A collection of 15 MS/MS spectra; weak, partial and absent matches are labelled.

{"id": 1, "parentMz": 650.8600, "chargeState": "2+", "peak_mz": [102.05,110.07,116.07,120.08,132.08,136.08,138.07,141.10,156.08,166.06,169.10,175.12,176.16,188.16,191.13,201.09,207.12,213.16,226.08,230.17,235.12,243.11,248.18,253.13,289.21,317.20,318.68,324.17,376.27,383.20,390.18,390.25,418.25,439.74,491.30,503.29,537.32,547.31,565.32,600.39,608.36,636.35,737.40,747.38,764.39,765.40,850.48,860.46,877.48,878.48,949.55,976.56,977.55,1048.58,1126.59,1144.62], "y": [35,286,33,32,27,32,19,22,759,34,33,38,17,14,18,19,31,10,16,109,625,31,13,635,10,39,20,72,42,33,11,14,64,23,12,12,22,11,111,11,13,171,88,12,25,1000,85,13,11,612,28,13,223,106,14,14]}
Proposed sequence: (tmt)-STFAEIVAPH (confident)
Fragment ions: 765.40 [b5], 156.08 [y1], 253.13 [y2], 235.12 [y2-18], 878.48 [b6], 110.07 [imm H], 977.55 [b7], 636.35 [b4], 565.32 [b3], 230.17 [tag ion], 1048.58 [b8], 737.40 [a5], 850.48 [a6], 324.17 [y3], 418.25 [b2], 317.20 [b1], 102.05 [imm E], 169.10 [int. AP], 120.08 [imm F], 949.55 [a7], 537.32 [a3], 141.10 [int. AP-28], 138.07 [y1-18], 201.09 [int. AE], 390.25 [a2], 608.36 [a4], 860.46 [b6-18], 747.38 [b5-18], 547.31 [b3-18], 289.21 [a1], 213.16 [int. IV]

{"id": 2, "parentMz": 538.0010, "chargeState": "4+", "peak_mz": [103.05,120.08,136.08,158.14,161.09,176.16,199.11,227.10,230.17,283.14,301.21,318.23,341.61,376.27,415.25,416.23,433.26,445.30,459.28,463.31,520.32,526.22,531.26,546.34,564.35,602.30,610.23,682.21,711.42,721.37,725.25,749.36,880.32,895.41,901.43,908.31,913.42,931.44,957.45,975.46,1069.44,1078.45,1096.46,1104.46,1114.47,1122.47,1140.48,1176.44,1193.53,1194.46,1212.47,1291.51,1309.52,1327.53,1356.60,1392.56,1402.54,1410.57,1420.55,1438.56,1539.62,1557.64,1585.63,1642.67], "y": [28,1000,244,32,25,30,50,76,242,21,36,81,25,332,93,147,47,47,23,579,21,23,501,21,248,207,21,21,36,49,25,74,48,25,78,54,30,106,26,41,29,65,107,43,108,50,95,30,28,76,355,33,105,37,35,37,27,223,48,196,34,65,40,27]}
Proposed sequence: (tmt)-ADDAFYFDPEFTSK(tmt) and a calcium ion in place of two protons (+37.947 Da), position not fixed by the fragments (probable)
Fragment ions: 120.08 [imm F], 463.31 [y2], 531.26 [b3], 1212.47 [b8], 376.27 [y1], 564.35 [y3], 136.08 [imm Y], 230.17 [tag ion], 1410.57 [a10], 602.30 [b4], 1438.56 [b10], 416.23 [b2], 1309.52 [b9], 1194.46 [b8-18], 227.10 [int. PE], 749.36 [b5], 1557.64 [a11], 199.11 [int. PE-28], 721.37 [a5], 1420.55 [b10-18], 445.30 [y2-18], 1585.63 [b11], 301.21 [b1], 711.42 [y4], 1291.51 [b9-18], 546.34 [y3-18]

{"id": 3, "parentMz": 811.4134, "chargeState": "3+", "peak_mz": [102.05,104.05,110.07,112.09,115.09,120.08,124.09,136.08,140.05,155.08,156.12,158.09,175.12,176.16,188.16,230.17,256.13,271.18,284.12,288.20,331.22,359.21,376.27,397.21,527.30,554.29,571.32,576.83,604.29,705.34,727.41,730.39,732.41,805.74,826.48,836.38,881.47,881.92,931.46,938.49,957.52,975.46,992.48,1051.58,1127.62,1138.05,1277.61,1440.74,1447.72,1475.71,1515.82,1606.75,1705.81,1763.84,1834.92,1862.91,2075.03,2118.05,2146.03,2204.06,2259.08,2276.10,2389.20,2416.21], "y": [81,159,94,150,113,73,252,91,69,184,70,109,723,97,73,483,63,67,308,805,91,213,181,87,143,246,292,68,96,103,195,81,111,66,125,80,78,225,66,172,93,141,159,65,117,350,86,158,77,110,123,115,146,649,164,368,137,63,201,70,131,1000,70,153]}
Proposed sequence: (tmt)-EMNTMRPSEGLMVGVPGELR (confident)
Fragment ions: 288.20 [y2], 175.12 [y1], 230.17 [tag ion], 284.12 [int. PGE], 571.32 [y5], 554.29 [y5-17], 881.92 [b14^2], 359.21 [b1], 727.41 [y7], 155.08 [int. PG], 104.05 [imm M], 992.48 [b6], 1440.74 [y14], 112.09 [imm R-17], 1705.81 [b13], 975.46 [b6-17], 826.48 [y8], 1127.62 [y11], 1606.75 [b12], 1475.71 [b11], 158.09 [y1-17], 705.34 [b4], 604.29 [b3], 957.52 [y9], 331.22 [a1], 397.21 [int. PGEL], 102.05 [imm E], 836.38 [b5], 1447.72 [a11], 271.18 [y2-17], 805.74 [p-17^3], 931.46 [b15^2]

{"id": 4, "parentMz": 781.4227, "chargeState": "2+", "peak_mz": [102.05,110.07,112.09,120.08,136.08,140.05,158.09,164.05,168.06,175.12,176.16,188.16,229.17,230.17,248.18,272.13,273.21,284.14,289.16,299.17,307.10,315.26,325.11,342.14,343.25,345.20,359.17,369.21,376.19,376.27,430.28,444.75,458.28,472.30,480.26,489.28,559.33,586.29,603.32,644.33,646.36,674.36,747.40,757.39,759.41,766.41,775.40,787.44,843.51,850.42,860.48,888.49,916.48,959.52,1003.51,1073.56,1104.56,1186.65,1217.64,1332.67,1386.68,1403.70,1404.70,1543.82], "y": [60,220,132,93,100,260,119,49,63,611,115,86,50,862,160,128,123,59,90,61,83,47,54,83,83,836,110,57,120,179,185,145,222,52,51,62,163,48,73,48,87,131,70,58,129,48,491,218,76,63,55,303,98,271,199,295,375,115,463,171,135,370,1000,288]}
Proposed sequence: ELFVNATLNITNGR (possible)
Fragment ions: 175.12 [y1], 775.40 [b7], 888.49 [b8], 1073.56 [y10], 959.52 [y9], 787.44 [y7], 444.75 [y8^2], 112.09 [imm R-17], 674.36 [b6], 158.09 [y1-17], 120.08 [imm F], 603.32 [b5], 747.40 [a7], 489.28 [b4], 102.05 [a1], 757.39 [b7-18], 860.48 [a8], 480.26 [y9^2], 586.29 [b5-17]

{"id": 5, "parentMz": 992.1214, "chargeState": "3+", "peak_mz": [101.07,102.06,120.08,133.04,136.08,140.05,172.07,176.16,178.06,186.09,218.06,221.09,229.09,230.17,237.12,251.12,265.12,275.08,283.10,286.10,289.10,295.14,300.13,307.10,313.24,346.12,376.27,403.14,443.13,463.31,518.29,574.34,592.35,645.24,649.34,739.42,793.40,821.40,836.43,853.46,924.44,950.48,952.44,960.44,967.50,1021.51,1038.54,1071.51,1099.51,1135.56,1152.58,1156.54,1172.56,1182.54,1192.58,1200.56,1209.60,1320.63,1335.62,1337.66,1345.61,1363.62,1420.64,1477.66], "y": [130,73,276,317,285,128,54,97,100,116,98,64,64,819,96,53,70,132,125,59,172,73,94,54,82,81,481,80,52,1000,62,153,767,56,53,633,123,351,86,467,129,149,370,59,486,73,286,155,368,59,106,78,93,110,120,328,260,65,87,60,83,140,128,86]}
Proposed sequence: SSEC(cam)K(tmt)MFTYGGC(cam)QGNANNFESK(tmt) (confident)
Fragment ions: 463.31 [y2], 230.17 [tag ion], 592.35 [y3], 739.42 [y4], 967.50 [y6], 376.27 [y1], 853.46 [y5], 952.44 [b6], 1099.51 [b7], 821.40 [b5], 1200.56 [b8], 133.04 [imm C(cam)], 1038.54 [y7], 136.08 [imm Y], 120.08 [imm F], 1209.60 [y9], 289.10 [int. C(cam)Q], 1071.51 [a7], 574.34 [y3-18], 950.48 [y6-17], 1363.62 [b9], 275.08 [int. GGC(cam)], 101.07 [imm Q], 924.44 [a6], 1420.64 [b10], 793.40 [a5], 1192.58 [y9-17], 186.09 [int. QG], 1182.54 [b8-18], 1152.58 [y8], 218.06 [int. GC(cam)], 237.12 [int. TY-28], 300.13 [int. QGN], 1172.56 [a8], 1335.62 [a9], 1477.66 [b11], 836.43 [y5-17], 1345.61 [b9-18], 346.12 [int. GC(cam)Q], 403.14 [int. GGC(cam)Q], 102.06 [imm E], 1021.51 [y7-17], 265.12 [int. TY], 1320.63 [y10-17], 221.09 [int. YG], 229.09 [int. NN], 518.29 [int. C(cam)K(tmt)], 1337.66 [y10], 286.10 [b3-18], 1135.56 [y8-17], 172.07 [int. GN], 649.34 [int. C(cam)K(tmt)M]

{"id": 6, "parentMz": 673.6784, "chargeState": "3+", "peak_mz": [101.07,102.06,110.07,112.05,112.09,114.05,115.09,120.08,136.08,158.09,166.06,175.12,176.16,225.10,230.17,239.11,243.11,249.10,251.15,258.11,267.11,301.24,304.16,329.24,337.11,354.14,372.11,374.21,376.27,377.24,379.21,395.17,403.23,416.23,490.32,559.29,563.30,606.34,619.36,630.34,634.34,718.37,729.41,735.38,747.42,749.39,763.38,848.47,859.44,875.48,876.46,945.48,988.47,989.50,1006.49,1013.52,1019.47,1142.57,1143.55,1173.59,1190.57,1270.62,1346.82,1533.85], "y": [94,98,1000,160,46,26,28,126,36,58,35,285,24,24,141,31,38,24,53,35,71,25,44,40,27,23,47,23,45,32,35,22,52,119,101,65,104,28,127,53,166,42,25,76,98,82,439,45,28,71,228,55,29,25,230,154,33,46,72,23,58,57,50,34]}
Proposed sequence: (tmt)-ADFAELHEQLQQ(deam)GFR (possible); or (tmt)-ADFAELHEQLQ(deam)QGFR (possible)
Same sequence; the site is what is uncertain.
Fragment ions, taking the likeliest candidate: 110.07 [imm H], 763.38 [b5], 175.12 [y1], 1006.49 [y8], 876.46 [b6], 634.34 [b4], 1013.52 [b7], 230.17 [tag ion], 120.08 [imm F], 416.23 [b2], 563.30 [b3], 102.06 [imm E], 101.07 [imm Q], 749.39 [y6], 735.38 [a5], 1143.55 [y9], 267.11 [int. HE], 158.09 [y1-17], 1270.62 [b9], 251.15 [int. LH], 1142.57 [b8], 112.09 [imm R-17], 848.47 [a6], 379.21 [y3], 258.11 [int. EQ], 239.11 [int. HE-28], 988.47 [y8-18], 606.34 [a4], 249.10 [int. HE-18], 395.17 [int. HEQ]

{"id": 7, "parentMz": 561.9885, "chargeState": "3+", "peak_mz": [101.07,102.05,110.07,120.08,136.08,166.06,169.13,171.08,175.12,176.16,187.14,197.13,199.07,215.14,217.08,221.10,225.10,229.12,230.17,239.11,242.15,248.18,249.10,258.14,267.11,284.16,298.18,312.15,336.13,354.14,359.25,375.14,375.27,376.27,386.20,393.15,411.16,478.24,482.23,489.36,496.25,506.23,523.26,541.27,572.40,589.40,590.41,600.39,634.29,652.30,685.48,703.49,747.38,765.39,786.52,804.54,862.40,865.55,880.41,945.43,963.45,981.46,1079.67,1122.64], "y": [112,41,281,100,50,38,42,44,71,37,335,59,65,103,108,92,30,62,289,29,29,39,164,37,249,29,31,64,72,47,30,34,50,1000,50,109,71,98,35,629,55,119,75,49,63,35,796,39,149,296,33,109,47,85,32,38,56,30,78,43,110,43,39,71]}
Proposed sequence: EHSGLQLDTLTLK(tmt) (confident)
Fragment ions: 376.27 [y1], 590.41 [y3], 489.36 [y2], 187.14 [int. TL-28], 652.30 [b6], 230.17 [tag ion], 110.07 [imm H], 267.11 [b2], 249.10 [b2-18], 634.29 [b6-18], 506.23 [b5-18], 101.07 [imm Q], 963.45 [b9-18], 703.49 [y4], 393.15 [b4-18], 217.08 [int. DT], 215.14 [int. TL], 765.39 [b7], 880.41 [b8], 336.13 [b3-18], 411.16 [b4], 199.07 [int. DT-18], 572.40 [y3-18], 229.12 [int. LD], 197.13 [int. TL-18], 862.40 [b8-18], 386.20 [int. SGLQ], 747.38 [b7-18], 354.14 [b3], 981.46 [b9], 102.05 [a1], 804.54 [y5], 258.14 [int. SGL], 482.23 [b9-18^2], 685.48 [y4-18], 786.52 [y5-18], 359.25 [y1-17], 225.10 [int. HS], 239.11 [a2], 242.15 [int. LQ]

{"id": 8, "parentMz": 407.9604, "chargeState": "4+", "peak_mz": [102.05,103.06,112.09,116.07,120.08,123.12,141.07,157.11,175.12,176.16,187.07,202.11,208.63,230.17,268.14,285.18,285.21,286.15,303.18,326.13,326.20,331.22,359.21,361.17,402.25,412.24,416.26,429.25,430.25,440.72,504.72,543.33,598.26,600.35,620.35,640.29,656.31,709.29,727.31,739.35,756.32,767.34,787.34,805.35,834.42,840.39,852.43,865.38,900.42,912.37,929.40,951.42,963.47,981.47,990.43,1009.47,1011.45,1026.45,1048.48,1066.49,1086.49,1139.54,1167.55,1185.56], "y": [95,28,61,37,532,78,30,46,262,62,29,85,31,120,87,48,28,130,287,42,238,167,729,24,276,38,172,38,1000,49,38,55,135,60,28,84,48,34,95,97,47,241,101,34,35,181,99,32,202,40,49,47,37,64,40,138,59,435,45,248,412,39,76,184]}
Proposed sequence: (tmt)-EALGEIEGFLQR + a calcium ion in place of two protons (+37.947 Da) (site open) (probable)
Fragment ions: 430.25 [b2], 359.21 [b1], 120.08 [imm F], 1086.49 [y9], 303.18 [y2], 402.25 [a2], 175.12 [y1], 1066.49 [b8], 900.42 [y7], 416.26 [y3], 331.22 [a1], 1009.47 [b7], 286.15 [y2-17], 230.17 [tag ion], 787.34 [y6], 102.05 [imm E], 981.47 [a7], 112.09 [imm R-17], 600.35 [b4], 1011.45 [y8-18], 543.33 [b3], 157.11 [y1-18], 1048.48 [b8-18], 412.24 [b2-18], 208.63 [y3^2], 187.07 [int. GE], 620.35 [y5]

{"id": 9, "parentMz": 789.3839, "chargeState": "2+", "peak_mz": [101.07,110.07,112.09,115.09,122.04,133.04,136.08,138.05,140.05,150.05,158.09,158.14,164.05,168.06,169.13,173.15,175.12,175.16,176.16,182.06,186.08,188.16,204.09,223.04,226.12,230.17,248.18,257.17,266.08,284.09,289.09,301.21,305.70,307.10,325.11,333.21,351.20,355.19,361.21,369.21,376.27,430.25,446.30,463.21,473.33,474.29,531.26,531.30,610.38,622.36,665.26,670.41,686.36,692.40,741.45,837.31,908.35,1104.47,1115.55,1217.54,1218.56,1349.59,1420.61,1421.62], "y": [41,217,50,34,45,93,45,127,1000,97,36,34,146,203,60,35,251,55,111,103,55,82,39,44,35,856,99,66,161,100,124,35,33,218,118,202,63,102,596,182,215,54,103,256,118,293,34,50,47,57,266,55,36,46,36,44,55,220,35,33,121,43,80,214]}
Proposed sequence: (tmt)-MLPVAGDSDC(cam)QR (confident)
Fragment ions: 230.17 [tag ion], 361.21 [b1], 474.29 [b2], 665.26 [y5], 463.21 [y3], 175.12 [y1], 1104.47 [y10], 333.21 [a1], 446.30 [a2], 133.04 [imm C(cam)], 908.35 [y8], 670.41 [b4], 112.09 [imm R-17], 837.31 [y7], 101.07 [imm Q], 741.45 [b5], 158.09 [y1-17], 1115.55 [b9], 1217.54 [y11]

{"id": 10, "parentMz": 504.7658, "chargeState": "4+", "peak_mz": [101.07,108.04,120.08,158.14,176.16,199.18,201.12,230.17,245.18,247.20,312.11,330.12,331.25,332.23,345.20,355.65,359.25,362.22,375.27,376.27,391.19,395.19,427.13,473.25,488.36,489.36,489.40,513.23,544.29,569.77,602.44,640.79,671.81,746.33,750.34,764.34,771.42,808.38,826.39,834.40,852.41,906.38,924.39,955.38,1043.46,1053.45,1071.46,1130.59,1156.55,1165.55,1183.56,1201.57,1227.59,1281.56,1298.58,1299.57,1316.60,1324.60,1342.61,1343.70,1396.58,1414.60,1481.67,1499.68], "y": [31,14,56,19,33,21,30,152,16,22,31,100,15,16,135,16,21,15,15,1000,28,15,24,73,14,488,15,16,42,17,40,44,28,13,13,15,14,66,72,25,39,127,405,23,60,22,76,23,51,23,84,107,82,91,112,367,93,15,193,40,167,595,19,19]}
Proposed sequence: (tmt)-DQAQVDFLDDLLK(tmt) with a calcium ion in place of two protons (+37.947 Da); the site is not settled (probable)
Fragment ions: 376.27 [y1], 1414.60 [b10], 489.36 [y2], 924.39 [b6], 1299.57 [b9], 1396.58 [b10-18], 230.17 [tag ion], 345.20 [b1], 906.38 [b6-18], 1281.56 [b9-18], 1071.46 [b7], 473.25 [b2], 1043.46 [a7], 120.08 [imm F], 544.29 [b3], 602.44 [y3], 101.07 [imm Q], 1053.45 [b7-18], 359.25 [y1-17], 245.18 [y2^2], 771.42 [b5]

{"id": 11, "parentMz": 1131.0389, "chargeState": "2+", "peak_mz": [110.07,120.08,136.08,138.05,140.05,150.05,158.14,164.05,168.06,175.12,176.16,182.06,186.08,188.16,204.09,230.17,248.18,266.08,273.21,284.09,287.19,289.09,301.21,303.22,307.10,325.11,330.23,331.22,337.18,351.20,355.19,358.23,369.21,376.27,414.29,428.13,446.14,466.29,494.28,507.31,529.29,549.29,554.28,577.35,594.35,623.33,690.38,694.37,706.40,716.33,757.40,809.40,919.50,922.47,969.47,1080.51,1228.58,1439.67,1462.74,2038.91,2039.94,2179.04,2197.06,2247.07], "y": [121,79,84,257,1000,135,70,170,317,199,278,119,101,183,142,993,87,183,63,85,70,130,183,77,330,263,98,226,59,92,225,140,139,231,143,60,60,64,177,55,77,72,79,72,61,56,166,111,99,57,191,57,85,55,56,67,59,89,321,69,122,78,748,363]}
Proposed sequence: (tmt)-QGNLDM(ox)EFFQYHASTAR at M+1 (likely)
Fragment ions: 230.17 [tag ion], 175.12 [y1], 757.40 [b5], 358.23 [b1], 110.07 [imm H], 330.23 [a1], 1439.67 [y12-64], 136.08 [imm Y], 120.08 [imm F], 529.29 [b3], 1080.51 [y9], 969.47 [b7-64]

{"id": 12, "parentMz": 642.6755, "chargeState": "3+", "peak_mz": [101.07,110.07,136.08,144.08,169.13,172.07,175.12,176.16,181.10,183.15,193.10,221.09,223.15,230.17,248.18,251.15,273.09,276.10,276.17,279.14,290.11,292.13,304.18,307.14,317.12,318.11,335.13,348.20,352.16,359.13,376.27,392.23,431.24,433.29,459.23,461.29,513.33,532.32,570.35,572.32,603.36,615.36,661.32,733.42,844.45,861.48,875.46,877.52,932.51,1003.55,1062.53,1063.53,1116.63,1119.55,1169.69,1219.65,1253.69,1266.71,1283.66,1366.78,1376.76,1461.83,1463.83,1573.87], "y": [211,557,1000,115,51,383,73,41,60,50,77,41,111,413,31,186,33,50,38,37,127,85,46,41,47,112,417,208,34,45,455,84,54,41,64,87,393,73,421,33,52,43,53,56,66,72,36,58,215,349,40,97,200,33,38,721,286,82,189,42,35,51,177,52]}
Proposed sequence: NGYQPLHLAAQYGHK(tmt) (confident)
Fragment ions: 136.08 [imm Y], 110.07 [imm H], 376.27 [y1], 570.35 [y3], 335.13 [b3], 230.17 [tag ion], 513.33 [y2], 172.07 [b2], 1003.55 [y7], 1253.69 [y9], 932.51 [y6], 101.07 [imm Q], 348.20 [int. PLH], 1116.63 [y8], 251.15 [int. LH], 1463.83 [y11], 144.08 [a2], 318.11 [b3-17], 223.15 [int. LH-28], 461.29 [int. PLHL], 292.13 [int. YQ], 193.10 [int. GY-28], 532.32 [int. PLHLA], 861.48 [y5], 844.45 [y5-17], 733.42 [y4], 431.24 [y5^2], 603.36 [int. PLHLAA], 317.12 [b3-18], 1366.78 [y10], 221.09 [int. GY], 307.14 [a3]

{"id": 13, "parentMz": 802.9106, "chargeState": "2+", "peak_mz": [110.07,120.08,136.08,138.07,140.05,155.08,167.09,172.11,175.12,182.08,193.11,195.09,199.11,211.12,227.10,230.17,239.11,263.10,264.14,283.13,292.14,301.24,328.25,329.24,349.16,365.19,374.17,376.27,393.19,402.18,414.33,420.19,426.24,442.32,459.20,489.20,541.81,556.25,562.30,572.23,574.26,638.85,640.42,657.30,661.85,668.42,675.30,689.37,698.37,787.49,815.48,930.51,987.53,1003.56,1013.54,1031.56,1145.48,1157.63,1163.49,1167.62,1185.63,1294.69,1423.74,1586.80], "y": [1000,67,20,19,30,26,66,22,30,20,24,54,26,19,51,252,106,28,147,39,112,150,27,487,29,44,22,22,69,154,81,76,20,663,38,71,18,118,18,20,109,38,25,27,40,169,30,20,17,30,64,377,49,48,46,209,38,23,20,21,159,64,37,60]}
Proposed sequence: (tmt)-VIPEFDTPGHTY (confident)
Fragment ions: 110.07 [imm H], 442.32 [b2], 329.24 [b1], 930.51 [b6], 230.17 [tag ion], 1031.56 [b7], 668.42 [b4], 1185.63 [b9], 402.18 [y3-18], 301.24 [a1], 556.25 [y5-18], 292.14 [int. PGH], 574.26 [y5], 239.11 [int. HT], 414.33 [a2], 420.19 [y3], 489.20 [int. PEFD], 393.19 [int. TPGH], 120.08 [imm F], 167.09 [int. GH-28], 815.48 [b5], 195.09 [int. GH], 227.10 [int. PE], 1003.56 [a7], 1013.54 [b7-18], 661.85 [b10^2], 283.13 [y2], 459.20 [y4-18], 1145.48 [y10-18], 1423.74 [b11], 675.30 [y6], 787.49 [a5], 263.10 [int. FD], 657.30 [y6-18], 155.08 [int. PG], 199.11 [int. TP], 640.42 [a4], 1157.63 [a9], 374.17 [int. PEF], 1167.62 [b9-18], 182.08 [y1], 136.08 [imm Y], 1163.49 [y10], 211.12 [int. HT-28]

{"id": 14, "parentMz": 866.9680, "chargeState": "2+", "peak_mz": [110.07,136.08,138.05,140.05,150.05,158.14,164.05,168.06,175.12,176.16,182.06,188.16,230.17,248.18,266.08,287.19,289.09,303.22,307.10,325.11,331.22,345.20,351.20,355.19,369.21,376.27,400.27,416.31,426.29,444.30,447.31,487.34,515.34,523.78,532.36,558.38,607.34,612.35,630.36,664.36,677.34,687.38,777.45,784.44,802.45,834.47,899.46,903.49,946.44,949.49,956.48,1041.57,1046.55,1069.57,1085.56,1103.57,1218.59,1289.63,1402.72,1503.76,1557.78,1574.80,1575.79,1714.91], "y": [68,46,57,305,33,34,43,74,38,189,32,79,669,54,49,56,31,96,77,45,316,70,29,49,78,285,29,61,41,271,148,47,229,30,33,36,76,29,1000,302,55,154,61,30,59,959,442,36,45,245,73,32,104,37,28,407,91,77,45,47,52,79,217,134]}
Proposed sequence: (tmt)-TLADGPN(deam)GIGC(cam)AK(tmt) (confident)
Fragment ions: 630.36 [b4], 834.47 [y6], 230.17 [tag ion], 899.46 [b7], 1103.57 [y9], 331.22 [b1], 664.36 [y4], 376.27 [y1], 444.30 [b2], 949.49 [y7], 515.34 [b3], 687.38 [b5], 447.31 [y2], 1046.55 [y8], 303.22 [a1], 1218.59 [y10], 1289.63 [y11], 607.34 [y3], 956.48 [b8], 777.45 [y5], 416.31 [a2], 487.34 [a3], 1402.72 [y12], 426.29 [b2-18], 1069.57 [b9], 1041.57 [a9], 289.09 [int. GC(cam)A], 523.78 [y8^2], 784.44 [b6], 612.35 [b4-18]

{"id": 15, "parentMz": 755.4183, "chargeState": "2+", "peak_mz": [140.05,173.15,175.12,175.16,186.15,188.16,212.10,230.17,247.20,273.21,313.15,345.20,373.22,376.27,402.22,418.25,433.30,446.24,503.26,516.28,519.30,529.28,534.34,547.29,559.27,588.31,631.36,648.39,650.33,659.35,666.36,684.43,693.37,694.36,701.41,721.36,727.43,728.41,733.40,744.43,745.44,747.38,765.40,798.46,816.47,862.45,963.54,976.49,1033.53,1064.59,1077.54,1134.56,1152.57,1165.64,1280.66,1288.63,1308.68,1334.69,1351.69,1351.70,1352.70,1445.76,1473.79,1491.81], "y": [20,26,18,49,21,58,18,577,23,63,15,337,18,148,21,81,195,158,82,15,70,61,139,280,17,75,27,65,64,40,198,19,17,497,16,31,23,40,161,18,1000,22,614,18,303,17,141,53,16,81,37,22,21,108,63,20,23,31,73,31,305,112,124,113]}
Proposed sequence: (tmt)-DTTFAPNTGK(tmt) (confident)
Fragment ions: 745.44 [y5], 765.40 [b5], 230.17 [tag ion], 694.36 [b4], 345.20 [b1], 816.47 [y6], 547.29 [b3], 666.36 [a4], 433.30 [y2], 446.24 [b2], 376.27 [y1], 963.54 [y7], 534.34 [y3], 1165.64 [y9], 418.25 [a2], 1064.59 [y8], 519.30 [a3], 648.39 [y4], 529.28 [b3-18], 976.49 [b7], 728.41 [y5-17], 1077.54 [b8], 631.36 [y4-17], 727.43 [y5-18], 747.38 [b5-18], 1134.56 [b9], 373.22 [y5^2], 212.10 [int. PN], 798.46 [y6-18], 862.45 [b6], 313.15 [int. PNT]

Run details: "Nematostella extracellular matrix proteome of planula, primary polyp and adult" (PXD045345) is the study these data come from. Sample from Nematostella vectensis. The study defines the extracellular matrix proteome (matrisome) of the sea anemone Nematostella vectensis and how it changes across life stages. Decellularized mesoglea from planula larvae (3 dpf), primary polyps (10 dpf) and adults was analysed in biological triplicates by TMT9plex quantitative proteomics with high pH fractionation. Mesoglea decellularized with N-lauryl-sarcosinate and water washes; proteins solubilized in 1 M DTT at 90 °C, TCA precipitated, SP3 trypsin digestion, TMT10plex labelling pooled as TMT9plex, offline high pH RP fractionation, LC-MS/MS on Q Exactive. Proteins were subjected to digestion with trypsin. The instrument used was Q Exactive.